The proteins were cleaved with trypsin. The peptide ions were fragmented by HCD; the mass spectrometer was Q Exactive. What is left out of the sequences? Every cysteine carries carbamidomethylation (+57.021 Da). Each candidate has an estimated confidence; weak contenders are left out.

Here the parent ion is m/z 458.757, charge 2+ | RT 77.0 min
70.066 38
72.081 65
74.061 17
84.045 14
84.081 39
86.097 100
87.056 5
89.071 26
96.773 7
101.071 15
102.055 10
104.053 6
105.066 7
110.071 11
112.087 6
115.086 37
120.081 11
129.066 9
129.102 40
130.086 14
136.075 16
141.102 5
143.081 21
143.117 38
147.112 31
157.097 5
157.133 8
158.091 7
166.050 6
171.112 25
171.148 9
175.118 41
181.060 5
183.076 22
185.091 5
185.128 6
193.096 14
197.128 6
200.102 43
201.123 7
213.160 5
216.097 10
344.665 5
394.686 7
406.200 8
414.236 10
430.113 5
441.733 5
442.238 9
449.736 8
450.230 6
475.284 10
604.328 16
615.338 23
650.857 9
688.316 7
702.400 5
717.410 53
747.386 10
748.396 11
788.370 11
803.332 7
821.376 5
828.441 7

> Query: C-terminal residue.
Lysine, symbol K.

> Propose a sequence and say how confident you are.
AQLEASGIK (high)

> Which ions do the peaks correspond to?
imm(E-H2O) = 84.045, imm(K-NH3) = 84.081, imm(L/I) = 86.097, imm(Q) = 101.071, imm(E) = 102.055, y(1)-H2O = 129.102, y(1)-NH3 = 130.086, y(1) = 147.112, b(2)-NH3 = 183.076, b(2) = 200.102, int(ASG) = 216.097, y(8)-H2O++ = 414.236, y(5) = 475.284, y(6) = 604.328, y(7) = 717.410, y(8)-NH3 = 828.441

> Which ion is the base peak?
The peak at m/z 86.097 is the ion imm(L/I), which here means the immonium ion of leucine or isoleucine.

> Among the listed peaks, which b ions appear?
b2.

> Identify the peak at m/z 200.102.
m/z 200.102: b(2), the first 2 residues (AQ), charge 1+.